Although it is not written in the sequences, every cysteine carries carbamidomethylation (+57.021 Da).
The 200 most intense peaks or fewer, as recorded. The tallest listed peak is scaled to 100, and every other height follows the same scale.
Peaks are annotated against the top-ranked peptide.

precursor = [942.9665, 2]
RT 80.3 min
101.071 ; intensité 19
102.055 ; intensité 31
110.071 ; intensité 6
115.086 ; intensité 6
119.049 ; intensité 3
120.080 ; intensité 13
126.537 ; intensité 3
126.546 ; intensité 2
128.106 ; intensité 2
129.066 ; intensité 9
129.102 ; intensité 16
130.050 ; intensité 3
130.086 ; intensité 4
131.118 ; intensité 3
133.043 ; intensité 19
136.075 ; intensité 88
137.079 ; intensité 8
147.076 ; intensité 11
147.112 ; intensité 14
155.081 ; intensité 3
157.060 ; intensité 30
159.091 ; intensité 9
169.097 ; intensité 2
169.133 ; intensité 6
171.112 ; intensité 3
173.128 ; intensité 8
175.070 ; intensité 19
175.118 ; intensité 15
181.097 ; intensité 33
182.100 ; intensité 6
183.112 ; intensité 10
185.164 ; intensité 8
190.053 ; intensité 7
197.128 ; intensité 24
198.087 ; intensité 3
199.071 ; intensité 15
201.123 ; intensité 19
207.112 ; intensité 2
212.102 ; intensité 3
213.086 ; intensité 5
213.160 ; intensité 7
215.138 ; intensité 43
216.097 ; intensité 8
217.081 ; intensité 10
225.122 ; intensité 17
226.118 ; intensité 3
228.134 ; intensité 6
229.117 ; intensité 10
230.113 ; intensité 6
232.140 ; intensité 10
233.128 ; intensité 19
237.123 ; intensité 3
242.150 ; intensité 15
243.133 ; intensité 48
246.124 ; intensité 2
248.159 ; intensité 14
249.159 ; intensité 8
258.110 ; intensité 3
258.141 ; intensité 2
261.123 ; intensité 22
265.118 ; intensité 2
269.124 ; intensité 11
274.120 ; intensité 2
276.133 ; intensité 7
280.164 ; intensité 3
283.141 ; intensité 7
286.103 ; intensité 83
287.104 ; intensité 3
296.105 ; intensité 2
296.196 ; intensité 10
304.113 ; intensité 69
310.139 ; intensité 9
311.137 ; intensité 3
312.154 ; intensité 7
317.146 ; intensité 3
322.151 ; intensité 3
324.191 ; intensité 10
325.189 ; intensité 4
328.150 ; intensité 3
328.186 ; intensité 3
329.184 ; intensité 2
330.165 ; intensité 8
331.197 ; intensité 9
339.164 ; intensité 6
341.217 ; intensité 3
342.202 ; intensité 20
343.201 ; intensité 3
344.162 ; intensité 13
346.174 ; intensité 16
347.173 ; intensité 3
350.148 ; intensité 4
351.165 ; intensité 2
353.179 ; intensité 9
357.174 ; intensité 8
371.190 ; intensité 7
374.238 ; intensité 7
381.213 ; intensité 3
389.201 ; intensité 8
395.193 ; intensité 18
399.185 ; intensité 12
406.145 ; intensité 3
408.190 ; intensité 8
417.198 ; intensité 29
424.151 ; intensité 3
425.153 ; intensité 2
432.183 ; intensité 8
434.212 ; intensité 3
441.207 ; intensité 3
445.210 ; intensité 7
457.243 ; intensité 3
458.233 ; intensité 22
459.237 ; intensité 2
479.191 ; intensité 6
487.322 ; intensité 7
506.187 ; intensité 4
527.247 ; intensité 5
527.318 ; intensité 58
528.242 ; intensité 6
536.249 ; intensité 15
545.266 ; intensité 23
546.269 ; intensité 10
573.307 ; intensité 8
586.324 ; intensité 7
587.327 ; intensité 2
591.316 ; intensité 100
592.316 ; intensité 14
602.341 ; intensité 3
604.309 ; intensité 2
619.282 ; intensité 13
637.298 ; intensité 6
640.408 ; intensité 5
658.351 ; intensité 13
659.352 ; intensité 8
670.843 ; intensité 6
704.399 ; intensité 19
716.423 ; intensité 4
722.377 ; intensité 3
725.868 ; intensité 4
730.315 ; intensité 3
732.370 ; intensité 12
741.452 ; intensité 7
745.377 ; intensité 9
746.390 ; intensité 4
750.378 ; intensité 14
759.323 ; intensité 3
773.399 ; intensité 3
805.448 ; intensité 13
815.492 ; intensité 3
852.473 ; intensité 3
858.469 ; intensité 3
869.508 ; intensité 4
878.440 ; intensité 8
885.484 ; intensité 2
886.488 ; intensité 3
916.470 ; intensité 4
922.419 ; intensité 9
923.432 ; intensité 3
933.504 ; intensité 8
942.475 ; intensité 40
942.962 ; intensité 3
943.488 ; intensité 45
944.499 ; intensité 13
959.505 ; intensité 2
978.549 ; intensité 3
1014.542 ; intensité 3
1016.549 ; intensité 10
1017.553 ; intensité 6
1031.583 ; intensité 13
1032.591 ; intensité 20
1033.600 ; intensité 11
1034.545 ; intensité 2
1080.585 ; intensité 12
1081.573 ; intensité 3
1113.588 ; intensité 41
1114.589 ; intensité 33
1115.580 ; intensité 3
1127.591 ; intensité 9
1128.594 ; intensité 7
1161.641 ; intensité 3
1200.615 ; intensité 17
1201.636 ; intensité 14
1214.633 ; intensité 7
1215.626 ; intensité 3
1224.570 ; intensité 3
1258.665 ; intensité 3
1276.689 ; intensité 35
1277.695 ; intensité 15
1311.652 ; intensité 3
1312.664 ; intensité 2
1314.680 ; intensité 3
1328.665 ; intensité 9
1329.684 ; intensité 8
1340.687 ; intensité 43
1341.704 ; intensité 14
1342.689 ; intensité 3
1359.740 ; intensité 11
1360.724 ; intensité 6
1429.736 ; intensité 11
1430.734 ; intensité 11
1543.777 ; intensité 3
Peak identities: 147.112 is y1 | 248.159 is y2 | 395.193 is y3 | 591.316 is y5 | 704.399 is y6 | 805.448 is y7 | 933.504 is y8 | 1340.687 is y11 | 670.843 is y11²⁺ | 175.070 is b2 | 304.113 is b3 | 417.198 is b4 | 129.102 is y1-H2O | 130.086 is y1-NH3 | 331.197 is y3-CH4SO | 527.318 is y5-CH4SO | 573.307 is y5-H2O | 741.452 is y7-CH4SO | 869.508 is y8-CH4SO | 916.470 is y8-NH3 | 1276.689 is y11-CH4SO | 725.868 is y12-H2O²⁺ | 157.060 is b2-H2O | 286.103 is b3-H2O | 399.185 is b4-H2O | 527.247 is b5-H2O | 147.076 is a2 | 389.201 is a4 | 312.154 is SEL-H2O internal | 330.165 is SEL internal | 344.162 is PVM[+15.9949] internal | 353.179 is ELQ-H2O internal | 371.190 is ELQ internal | 408.190 is PYF internal | 445.210 is PVM[+15.9949]T internal | 457.243 is LPVM[+15.9949] internal | 536.249 is QPYF internal | 637.298 is PYFQT internal | 750.378 is PYFQTL internal | 101.071 is Imm-Q | 102.055 is Imm-E | 120.080 is Imm-F | 136.075 is Imm-Y | 137.079 is Imm-Y isotope | 287.104 is b3-H2O isotope | 592.316 is y5 isotope | 1277.695 is y11-CH4SO isotope
Match: SSELQPYFQTLPVM[+15.9949]TK
Estimated confidence: 90%
Mods: oxidation on M14
Precursor error: -8.2 ppm
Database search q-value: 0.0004
Protein: Bactericidal permeability-increasing protein (BPI, P17213)
Taxon: Homo sapiens
Order not shown by the fragments: P6-F8, P12-V13

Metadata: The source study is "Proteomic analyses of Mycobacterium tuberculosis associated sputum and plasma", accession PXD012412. Organisms in this study: Mycobacterium tuberculosis and Homo sapiens. Conditions of this sample: extract: FASP tryptic digest. The peptides result from digestion with trypsin. Spectra from Q Exactive, fragmentation method HCD.